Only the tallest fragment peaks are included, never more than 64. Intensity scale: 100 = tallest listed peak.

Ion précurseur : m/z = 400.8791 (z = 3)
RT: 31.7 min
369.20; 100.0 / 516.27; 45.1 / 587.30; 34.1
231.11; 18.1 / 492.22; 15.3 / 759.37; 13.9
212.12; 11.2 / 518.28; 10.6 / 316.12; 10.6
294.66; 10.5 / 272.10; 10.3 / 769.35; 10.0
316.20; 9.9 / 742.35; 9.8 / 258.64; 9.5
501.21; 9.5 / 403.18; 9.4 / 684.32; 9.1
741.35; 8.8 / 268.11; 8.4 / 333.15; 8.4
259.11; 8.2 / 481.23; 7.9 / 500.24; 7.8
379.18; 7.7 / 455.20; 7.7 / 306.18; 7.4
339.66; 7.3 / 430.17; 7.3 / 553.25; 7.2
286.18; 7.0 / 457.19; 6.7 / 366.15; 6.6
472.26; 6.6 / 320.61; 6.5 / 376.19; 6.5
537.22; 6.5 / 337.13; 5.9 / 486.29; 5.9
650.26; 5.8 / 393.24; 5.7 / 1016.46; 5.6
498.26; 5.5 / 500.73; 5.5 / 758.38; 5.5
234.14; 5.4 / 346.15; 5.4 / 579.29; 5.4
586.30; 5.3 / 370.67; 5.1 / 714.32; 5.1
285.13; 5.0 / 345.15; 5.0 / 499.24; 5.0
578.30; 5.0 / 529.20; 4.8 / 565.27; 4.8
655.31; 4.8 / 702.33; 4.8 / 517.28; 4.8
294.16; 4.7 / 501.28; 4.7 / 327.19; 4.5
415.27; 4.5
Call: VLT[-18.0106]FGNAFHGR
P(correct): 35%
Not ruled out: none
Fragment annotation: y_4++ 258.64, y_5++ 294.16, NAF internal 333.15, y_3 369.20, y_4-H2O 498.26, y_4-NH3 499.24, y_4 516.27, y_5 587.30, y_6-NH3 684.32, y_7-NH3 741.35, y_7 758.38

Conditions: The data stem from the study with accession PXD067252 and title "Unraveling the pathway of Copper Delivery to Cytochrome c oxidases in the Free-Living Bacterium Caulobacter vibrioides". Species of origin: Caulobacter vibrioides NA1000. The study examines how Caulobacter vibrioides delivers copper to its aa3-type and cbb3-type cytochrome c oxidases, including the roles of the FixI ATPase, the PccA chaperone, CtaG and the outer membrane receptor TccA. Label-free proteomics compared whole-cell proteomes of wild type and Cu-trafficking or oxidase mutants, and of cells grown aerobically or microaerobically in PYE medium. Experimental condition: strain: NA1000; material: whole cells. Peptides were generated by digestion with trypsin. Instrument for these spectra: timsTOF Pro.